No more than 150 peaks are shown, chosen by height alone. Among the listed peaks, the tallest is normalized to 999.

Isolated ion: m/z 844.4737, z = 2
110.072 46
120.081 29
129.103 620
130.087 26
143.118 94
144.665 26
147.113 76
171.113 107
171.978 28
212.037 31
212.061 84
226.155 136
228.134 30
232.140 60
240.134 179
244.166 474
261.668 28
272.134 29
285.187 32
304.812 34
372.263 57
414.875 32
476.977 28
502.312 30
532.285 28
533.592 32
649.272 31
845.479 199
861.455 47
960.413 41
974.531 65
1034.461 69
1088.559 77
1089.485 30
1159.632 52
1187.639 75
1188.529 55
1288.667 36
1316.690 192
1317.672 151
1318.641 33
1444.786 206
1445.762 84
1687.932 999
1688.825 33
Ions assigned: y1 (147.113); y2 (244.166); y3 (372.263); b2 (272.134); b4 (532.285); b7 (861.455); b8 (974.531); b9 (1088.559); b10 (1187.639); b11 (1316.690); b12 (1444.786); y1-H2O (129.103); y1-NH3 (130.087); y2-H2O (226.155); prec (1687.932); Imm-F (120.081)
ID: RDLFETVLNVEKPK
Confidence: confident, 99%
PTMs: none | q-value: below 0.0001 | From protein: Glucose-6-phosphate isomerase (pgi, P80860) | Species: Bacillus subtilis | Observed mass: 1686.933 Da | Stretches of unproven order: R1-D2, L3-F4, E5-V7

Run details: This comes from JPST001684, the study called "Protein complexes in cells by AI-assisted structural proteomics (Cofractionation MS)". Species sampled: Bacillus subtilis subsp. subtilis str. 168. The sample: strain: 168. Protease used: trypsin. The instrument used was Q Exactive.